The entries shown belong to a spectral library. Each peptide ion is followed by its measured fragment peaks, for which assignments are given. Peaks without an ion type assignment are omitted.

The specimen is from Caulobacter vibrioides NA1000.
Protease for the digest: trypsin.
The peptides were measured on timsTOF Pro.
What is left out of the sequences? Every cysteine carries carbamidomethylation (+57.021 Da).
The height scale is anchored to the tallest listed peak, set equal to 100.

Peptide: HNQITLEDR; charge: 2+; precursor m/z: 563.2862
252.1104 / 39 [b2]
362.1547 / 31 [b3-H2O]
532.2716 / 48 [y4]
554.7733 / 73 [p-NH3++]
576.2916 / 41 [b5-H2O]
746.3976 / 100 [y6]
874.4708 / 84 [y7]
988.5109 / 79 [y8]
Confidence: high

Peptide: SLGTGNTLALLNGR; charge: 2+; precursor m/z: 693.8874
346.1805 / 24 [y3]
459.2647 / 41 [y4]
572.3473 / 72 [y5]
613.2931 / 14 [b7-H2O]
631.2976 / 13 [b7]
643.3861 / 100 [y6]
684.8824 / 12 [p-H2O++]
726.3713 / 16 [b8-H2O]
756.4716 / 65 [y7]
798.4014 / 9 [b9-NH3]
815.4233 / 8 [b9]
857.5142 / 39 [y8]
971.5581 / 23 [y9]
1010.5645 / 8 [y10-H2O]
1011.5615 / 13 [y10-NH3]
1028.5831 / 45 [y10]
1111.6001 / 10 [y11-H2O]
1168.6371 / 30 [y12-H2O]
1186.6521 / 43 [y12]
1386.7640 / 28 [p]
Confidence: high

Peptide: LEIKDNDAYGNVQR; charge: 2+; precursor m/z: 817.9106
243.1340 / 3 [b2]
303.1753 / 1 [y2]
356.2162 / 1 [b3]
573.3148 / 4 [y5]
599.3385 / 4 [b5]
696.8455 / 4 [y12++]
713.3866 / 2 [b6]
736.3812 / 1 [y6]
807.4144 / 4 [y7]
808.9001 / 1 [p-H2O++]
828.4062 / 3 [b7]
922.4375 / 2 [y8]
1036.4890 / 3 [y9]
1151.5098 / 5 [y10]
1279.6023 / 2 [y11]
1634.8142 / 100 [p]
Confidence: high

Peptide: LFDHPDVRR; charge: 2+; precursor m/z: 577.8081
381.2094 / 3 [y6-H2O++]
430.2884 / 3 [y3]
447.7278 / 1 [y7++]
521.2656 / 4 [y8++]
568.8069 / 2 [p-H2O++]
625.3462 / 8 [y5-NH3]
642.3673 / 7 [y5]
725.3279 / 3 [b6]
779.4277 / 27 [y6]
980.4894 / 2 [b8]
1154.6080 / 100 [p]
Confidence: high